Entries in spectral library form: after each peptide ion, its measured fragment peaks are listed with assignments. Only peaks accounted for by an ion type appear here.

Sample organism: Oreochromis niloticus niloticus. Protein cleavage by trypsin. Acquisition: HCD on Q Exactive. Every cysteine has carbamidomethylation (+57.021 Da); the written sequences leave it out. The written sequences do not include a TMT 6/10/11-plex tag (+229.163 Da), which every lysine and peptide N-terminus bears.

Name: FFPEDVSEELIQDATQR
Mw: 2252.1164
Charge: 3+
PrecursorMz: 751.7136
MZ: [865.431, 524.308, 718.349, 831.433, 475.263, 590.291, 102.056, 175.119, 217.082, 964.498, 342.130, 377.239, 944.517, 1309.618, 346.125, 230.171, 259.093, 404.226, 701.324, 1073.560, 1033.521, 189.087, 1051.533, 199.072, 303.178, 187.108, 1180.574, 241.082, 286.152, 101.072, 230.114]
I: [100, 63, 57, 49, 47, 40, 35, 31, 30, 27, 22, 22, 22, 21, 19, 17, 16, 16, 15, 14, 12, 12, 12, 11, 10, 10, 9, 9, 8, 7, 7]
annotation: ["b5", "b2", "y6", "y7", "y4", "y5", "E immonium", "y1", "int SE", "b6", "int PED", "b1", "y8", "b9", "int SEE", "cleaved tag", "int EE", "y3", "y6-NH3", "y9", "b7-H2O", "int SE-CO", "b7", "int SE-H2O", "y2", "int VS", "b8", "int EE-H2O", "y2-NH3", "Q immonium", "int TQ"]
Est. probability: 0.99

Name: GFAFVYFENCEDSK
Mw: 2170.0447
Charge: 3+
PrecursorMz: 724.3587
MZ: [120.081, 136.076, 751.434, 230.170, 652.365, 376.275, 463.308, 578.334, 914.496, 505.297, 707.377, 102.055, 133.043, 283.144, 624.370, 277.118, 867.407, 434.260, 981.451, 886.504, 311.139]
I: [100, 84, 58, 51, 50, 43, 38, 29, 29, 23, 16, 12, 10, 10, 10, 9, 8, 8, 7, 5, 5]
annotation: ["F immonium", "Y immonium", "b5", "cleaved tag", "b4", "y1", "y2", "y3", "b6", "b3", "y4", "E immonium", "C(cam) immonium", "int YF-CO", "a4", "int FE", "y5", "b2", "y6", "a6", "int YF"]
Est. probability: 0.99

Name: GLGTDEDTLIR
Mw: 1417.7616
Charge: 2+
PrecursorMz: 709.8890
MZ: [230.171, 175.119, 502.336, 917.443, 673.374, 746.405, 287.192, 1018.491, 271.177, 400.277, 1131.574, 158.093, 372.281, 1000.479, 617.362, 700.886]
I: [100, 94, 75, 47, 33, 24, 23, 22, 20, 15, 15, 14, 12, 11, 11, 10]
annotation: ["cleaved tag", "y1", "y4", "b7", "b5", "y6", "b1", "b8", "y2-NH3", "b2", "b9", "y1-NH3", "a2", "b8-H2O", "y5", "parent-H2O(2+)"]
Est. probability: 0.99

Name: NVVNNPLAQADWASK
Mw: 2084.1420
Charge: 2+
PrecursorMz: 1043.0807
MZ: [230.171, 344.214, 443.283, 770.438, 720.427, 542.351, 463.309, 656.395, 415.288, 1315.724, 376.277, 534.346, 1105.587, 906.490, 835.455, 980.576, 742.443, 1051.613, 1365.737, 1543.809, 316.219, 514.357, 1429.770, 1179.676, 596.308, 963.549, 753.412, 159.092, 952.583, 1348.714, 867.494, 1250.704]
I: [100, 81, 77, 68, 65, 49, 46, 46, 44, 39, 38, 37, 26, 23, 19, 19, 19, 17, 15, 12, 11, 11, 10, 8, 7, 7, 7, 7, 6, 6, 6, 6]
annotation: ["cleaved tag", "b1", "b2", "b5", "y4", "b3", "y2", "b4", "a2", "y10", "y1", "y3", "y8", "y6", "y5", "b7", "a5", "b8", "b11", "y12", "a1", "a3", "y11", "b9", "int PLAQAD", "b7-NH3", "b5-NH3", "W immonium", "a7", "b11-NH3", "b6", "b10"]
Est. probability: 0.99

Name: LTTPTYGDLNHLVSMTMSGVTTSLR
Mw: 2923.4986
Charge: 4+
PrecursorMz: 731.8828
MZ: [110.071, 577.330, 104.053, 175.119, 820.451, 136.076, 230.170, 721.877, 778.419, 545.349, 1305.691, 827.952, 862.463, 476.282, 871.468, 978.507, 676.398, 743.450, 157.097, 343.254, 1078.562, 375.235, 158.092, 201.123, 951.489, 444.301]
I: [100, 72, 67, 58, 53, 47, 45, 44, 35, 30, 29, 28, 28, 25, 19, 18, 16, 15, 14, 14, 14, 13, 12, 12, 12, 12]
annotation: ["H immonium", "y5", "M immonium", "y1", "y8", "Y immonium", "cleaved tag", "b11(2+)", "b12(2+)", "b3", "b10", "b13(2+)", "b14-H2O(2+)", "y4", "b14(2+)", "b16-H2O(2+)", "y6", "b5", "int GV", "b1", "b8", "y3", "y1-NH3", "int VT", "y9", "b2"]
Est. probability: 0.99